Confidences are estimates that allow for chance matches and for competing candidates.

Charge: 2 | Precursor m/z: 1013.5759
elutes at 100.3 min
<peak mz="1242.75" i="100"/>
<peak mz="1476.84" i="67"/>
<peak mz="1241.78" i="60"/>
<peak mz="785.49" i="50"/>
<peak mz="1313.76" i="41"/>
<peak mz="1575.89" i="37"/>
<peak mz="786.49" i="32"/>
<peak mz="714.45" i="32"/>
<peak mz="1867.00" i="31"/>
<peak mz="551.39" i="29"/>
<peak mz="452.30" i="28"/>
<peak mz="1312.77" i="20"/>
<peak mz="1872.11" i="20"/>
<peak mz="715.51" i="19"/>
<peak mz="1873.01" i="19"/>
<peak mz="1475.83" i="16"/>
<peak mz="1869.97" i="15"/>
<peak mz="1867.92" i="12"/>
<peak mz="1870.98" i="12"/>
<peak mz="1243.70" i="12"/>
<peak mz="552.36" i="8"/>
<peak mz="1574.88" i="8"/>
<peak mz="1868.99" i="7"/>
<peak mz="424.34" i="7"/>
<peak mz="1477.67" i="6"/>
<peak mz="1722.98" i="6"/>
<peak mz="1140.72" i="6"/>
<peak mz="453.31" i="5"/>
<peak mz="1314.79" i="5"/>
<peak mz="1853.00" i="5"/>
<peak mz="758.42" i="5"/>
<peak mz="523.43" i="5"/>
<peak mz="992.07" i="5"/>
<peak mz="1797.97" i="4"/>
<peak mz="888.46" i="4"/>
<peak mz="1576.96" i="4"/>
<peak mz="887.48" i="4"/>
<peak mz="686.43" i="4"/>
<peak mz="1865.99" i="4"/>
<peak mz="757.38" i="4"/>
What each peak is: 887.48 -> y8 | 1241.78 -> y12 | 1312.77 -> y13 | 1475.83 -> y14 | 1574.88 -> y15 | 452.30 -> b1 | 551.39 -> b2 | 714.45 -> b3 | 785.49 -> b4 | 424.34 -> a1 | 523.43 -> a2 | 686.43 -> a3 | 757.38 -> a4 | 453.31 -> b1 M+1 | 552.36 -> b2 M+1 | 715.51 -> b3 M+1 | 786.49 -> b4 M+1
Suggested sequence: [TMTpro]-FVYAPGTVGAITWLAR [0.90]
Mods: a TMTpro tag on the N-terminus | Formula: C91[13C]7H149N21[15N]2O23 | Precursor error: +0.0 ppm | Source protein: Protein containing aminopeptidase domain (KY5_0152c, A0A291Q0F9) | Location: 211-226 | Taxon: Streptomyces formicae | Stretches of unproven order: P5-V8, G9-R16

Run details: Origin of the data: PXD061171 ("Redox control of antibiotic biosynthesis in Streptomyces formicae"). organism=Streptomyces formicae. Experimental condition: material: whole-cell biomass; medium: SFM agar; time: 5 days growth. Proteolysis was carried out with trypsin. The peptide ions were fragmented by CID; the mass spectrometer was Orbitrap Eclipse. Fragment m/z values are accurate only to about 0.5.